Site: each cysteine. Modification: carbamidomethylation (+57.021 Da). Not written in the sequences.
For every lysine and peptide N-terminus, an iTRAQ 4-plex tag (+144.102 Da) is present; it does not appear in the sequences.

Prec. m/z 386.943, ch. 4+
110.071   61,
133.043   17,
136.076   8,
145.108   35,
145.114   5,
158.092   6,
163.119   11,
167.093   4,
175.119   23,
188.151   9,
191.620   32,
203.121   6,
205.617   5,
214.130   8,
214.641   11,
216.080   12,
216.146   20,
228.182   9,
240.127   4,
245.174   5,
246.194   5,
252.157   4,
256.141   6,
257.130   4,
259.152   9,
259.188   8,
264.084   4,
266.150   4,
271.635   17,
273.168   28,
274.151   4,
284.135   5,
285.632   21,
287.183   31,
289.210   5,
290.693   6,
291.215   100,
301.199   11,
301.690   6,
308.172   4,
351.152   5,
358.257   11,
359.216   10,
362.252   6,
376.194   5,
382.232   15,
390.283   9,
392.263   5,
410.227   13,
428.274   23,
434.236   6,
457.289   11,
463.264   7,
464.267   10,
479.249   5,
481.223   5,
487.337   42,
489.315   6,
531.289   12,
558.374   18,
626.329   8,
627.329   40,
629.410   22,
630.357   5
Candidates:
1) AGHCMVTTDHK (prob. 99%)
Modified residues: only the fixed ones; Calculated monoisotopic mass: 1543.7479 Da; Intensity explained: 43%; Source protein: Trafficking protein particle complex subunit 10 (Trappc10, Q3TLI0); Location: 912-922; Organism: Mus musculus; Precursor neutral mass: 1543.743 Da; Order not fixed by the main ion series: V6-D9
Matched peaks: 110.07 Imm-H | 133.04 Imm-C(cam) | 145.11 tag ion | 188.15 a1 | 205.62 b3^2 | 214.64 y2^2 | 216.15 b1 | 245.17 a2 | 273.17 b2 | 285.63 b4^2 | 291.22 y1 | 351.15 b5^2 | 382.23 a3 | 410.23 b3 | 428.27 y2 | 479.25 y7-H2O^2

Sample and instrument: Organism: Mus musculus. Sample details: material: sperm; itraq mix: Cmtm4 knockout and wild type. Protein cleavage by trypsin. The instrument used was Q Exactive.